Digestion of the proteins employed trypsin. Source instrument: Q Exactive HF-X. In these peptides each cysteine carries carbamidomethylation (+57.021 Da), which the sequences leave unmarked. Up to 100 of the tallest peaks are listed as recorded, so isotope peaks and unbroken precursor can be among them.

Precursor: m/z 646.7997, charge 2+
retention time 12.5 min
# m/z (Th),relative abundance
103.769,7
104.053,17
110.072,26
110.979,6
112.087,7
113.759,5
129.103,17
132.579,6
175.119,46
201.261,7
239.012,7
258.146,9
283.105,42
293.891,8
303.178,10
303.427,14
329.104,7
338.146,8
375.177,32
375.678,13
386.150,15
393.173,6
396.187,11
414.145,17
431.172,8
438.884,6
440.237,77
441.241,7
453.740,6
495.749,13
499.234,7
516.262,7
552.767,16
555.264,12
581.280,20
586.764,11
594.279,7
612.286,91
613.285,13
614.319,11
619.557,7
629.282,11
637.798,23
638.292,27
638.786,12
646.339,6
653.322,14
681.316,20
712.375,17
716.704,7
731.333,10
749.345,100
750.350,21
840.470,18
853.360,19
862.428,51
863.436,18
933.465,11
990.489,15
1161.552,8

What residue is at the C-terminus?
Arginine, R.

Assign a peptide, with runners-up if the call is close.
MGNGALHGDHQR
Assignment confidence: 0.99
Lower-ranked matches: none found

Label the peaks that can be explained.
104.05: Imm-M | 110.07: Imm-H | 112.09: Imm-R-NH3 | 175.12: y1 | 303.18: y2 | 375.18: y6(2+) | 375.68: y6(2+) 13C | 414.15: b5-NH3 | 431.17: b5 | 440.24: y3 | 441.24: y3 13C | 495.75: y9(2+) | 552.77: y10(2+) | 555.26: y4 | 581.28: y11(2+) | 594.28: y5-H2O | 612.29: y5 | 613.29: y5 13C | 637.80: parent-H2O(2+) | 638.29: parent-NH3(2+) | 653.32: a7 | 681.32: b7 | 731.33: y6-H2O | 749.35: y6 | 750.35: y6 13C | 853.36: b9 | 862.43: y7 | 863.44: y7 13C | 933.47: y8 | 990.49: y9 | 1161.55: y11

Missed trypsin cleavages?
Missed sites: 0.

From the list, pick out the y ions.
y1, y2, y3, y4, y5, y6, y7, y8, y9, y10 and y11.